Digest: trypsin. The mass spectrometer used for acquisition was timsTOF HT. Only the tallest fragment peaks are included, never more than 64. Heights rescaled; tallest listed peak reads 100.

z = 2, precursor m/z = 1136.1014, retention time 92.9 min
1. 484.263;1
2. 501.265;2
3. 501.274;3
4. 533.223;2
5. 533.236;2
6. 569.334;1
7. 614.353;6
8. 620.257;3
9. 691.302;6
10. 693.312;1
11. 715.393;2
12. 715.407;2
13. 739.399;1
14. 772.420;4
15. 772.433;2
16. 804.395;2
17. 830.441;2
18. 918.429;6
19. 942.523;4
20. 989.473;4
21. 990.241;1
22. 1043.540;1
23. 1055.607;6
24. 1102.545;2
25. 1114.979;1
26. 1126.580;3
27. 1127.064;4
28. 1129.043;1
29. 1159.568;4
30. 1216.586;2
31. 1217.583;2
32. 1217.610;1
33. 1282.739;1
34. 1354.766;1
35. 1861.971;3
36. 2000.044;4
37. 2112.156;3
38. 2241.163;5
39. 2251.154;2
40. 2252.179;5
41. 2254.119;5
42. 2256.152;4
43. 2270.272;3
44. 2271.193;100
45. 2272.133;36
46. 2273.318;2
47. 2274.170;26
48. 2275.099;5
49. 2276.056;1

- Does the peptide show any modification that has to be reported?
  No.

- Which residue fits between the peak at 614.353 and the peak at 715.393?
  The two peaks differ by 101.040; this matches threonine (T), residue mass 101.048.

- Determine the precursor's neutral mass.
  Neutral mass = 2 × (m/z − 1.00728) = 2270.188 Da.

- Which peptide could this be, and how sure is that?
  SAITGAITGGLLGGLAGGLASDENR
Reliability: very high, 99%

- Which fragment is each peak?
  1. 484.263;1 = ?
2. 501.265;2 = b6+
3. 501.274;3 = ?
4. 533.223;2 = ?
5. 533.236;2 = y4+
6. 569.334;1 = ?
7. 614.353;6 = b7+
8. 620.257;3 = y5+
9. 691.302;6 = y6+
10. 693.312;1 = ?
11. 715.393;2 = b8+
12. 715.407;2 = ?
13. 739.399;1 = ?
14. 772.420;4 = b9+
15. 772.433;2 = ?
16. 804.395;2 = y7+
17. 830.441;2 = ?
18. 918.429;6 = y9+
19. 942.523;4 = b11+
20. 989.473;4 = y10+
21. 990.241;1 = ?
22. 1043.540;1 = ?
23. 1055.607;6 = b12+
24. 1102.545;2 = y11+
25. 1114.979;1 = ?
26. 1126.580;3 = ?
27. 1127.064;4 = ?
28. 1129.043;1 = ?
29. 1159.568;4 = y12+
30. 1216.586;2 = y13+
31. 1217.583;2 = y13+ iso1
32. 1217.610;1 = ?
33. 1282.739;1 = b15+
34. 1354.766;1 = ?
35. 1861.971;3 = ?
36. 2000.044;4 = y22+
37. 2112.156;3 = ?
38. 2241.163;5 = ?
39. 2251.154;2 = ?
40. 2252.179;5 = ?
41. 2254.119;5 = ?
42. 2256.152;4 = ?
43. 2270.272;3 = ?
44. 2271.193;100 = p+
45. 2272.133;36 = ?
46. 2273.318;2 = ?
47. 2274.170;26 = ?
48. 2275.099;5 = ?
49. 2276.056;1 = ?

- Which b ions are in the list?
  b6, b7, b8, b9, b11, b12 and b15.

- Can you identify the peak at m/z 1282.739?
  It is b15+ at m/z 1282.739: the first 15 residues (SAITGAITGGLLGGL), charge 1+.